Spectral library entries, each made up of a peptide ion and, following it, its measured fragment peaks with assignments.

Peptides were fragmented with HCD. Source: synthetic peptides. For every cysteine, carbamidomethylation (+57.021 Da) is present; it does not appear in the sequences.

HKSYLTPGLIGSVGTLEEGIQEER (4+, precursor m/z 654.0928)
120.081 453
129.102 249
136.076 246 imm Y
175.119 186 y1
185.164 159
201.124 147
243.132 144 int. LE
433.204 355 y3
498.610 170
499.278 252 b9^2
504.950 157
536.306 192
555.819 238 b10^2
561.261 611 y4
598.297 172
618.840 174 b12-H2O^2
626.308 203
627.843 169 b12^2
628.342 209 b18^3
633.340 187
635.322 185
635.667 145
636.327 248
640.079 144
640.327 420
640.582 346
644.834 232
645.339 461
645.830 373
647.684 148
648.016 359
648.999 302
649.589 402 precursor-H2O^4
649.837 491 precursor-NH3^4
650.086 435 precursor-NH3^4 M+1
650.337 502 precursor-NH3^4 M+2
650.573 347
668.374 144 b13-H2O^2
668.871 161 b13-NH3^2
674.342 222 y5
677.382 158 b13^2
705.887 213 b14^2
706.395 261 b14^2 M+1
730.388 307 b6
731.369 999 y6
746.744 154
747.409 590 b15-H2O^2
756.415 528 b15^2
780.431 179
793.422 185
796.407 158
804.453 151 b16-NH3^2
806.403 242
810.398 222
812.960 260 b16^2
813.949 188
840.432 153
860.409 579 y7
874.468 213
875.458 171
877.484 388 b17^2
970.513 350 b19^2
989.457 409 y8
990.446 210
Certainty: secure, 99%

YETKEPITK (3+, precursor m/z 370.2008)
119.049 56
129.102 334 y1-H2O
130.086 68 y1-NH3
136.076 999 imm Y
147.044 122
147.113 139 y1
183.149 40 int. PI-CO
185.092 16
195.113 27
202.086 36
203.105 13
209.092 12
211.144 33 int. PI
212.139 45
213.088 13
213.123 20
229.652 180 y4^2
230.150 213 y2-H2O
240.135 14
248.160 332 y2
265.118 257 a2
293.113 113 b2
294.180 14 int. PIT-H2O
312.155 26
312.192 39 int. PIT
317.148 24 b5-H2O^2
323.172 14
326.152 37 b5^2
330.202 17
341.182 50 int. ETK-H2O
349.709 31 y6-NH3^2
358.221 67 y6^2
359.192 70 int. ETK
361.244 74 y3
364.199 12 precursor-H2O^3
364.532 12 precursor-H2O^3 M+1
374.680 18 b6^2
391.210 12
394.160 22 b3
399.740 51 y7-H2O^2
408.745 223 y7^2
423.219 13
440.287 23 y4-H2O
442.231 28
452.213 42
455.255 102
456.250 32
458.297 356 y4
464.261 440 y8-H2O^2
470.224 125
473.266 78 y8^2
488.235 55 int. ETKE
551.320 16
567.277 17
569.330 131 y5-H2O
587.340 142 y5
633.286 22 b5-H2O
651.300 41 b5
652.370 13
670.379 13
680.360 33
715.435 50 y6
748.351 13 b6
781.408 18
Certainty: secure, 99%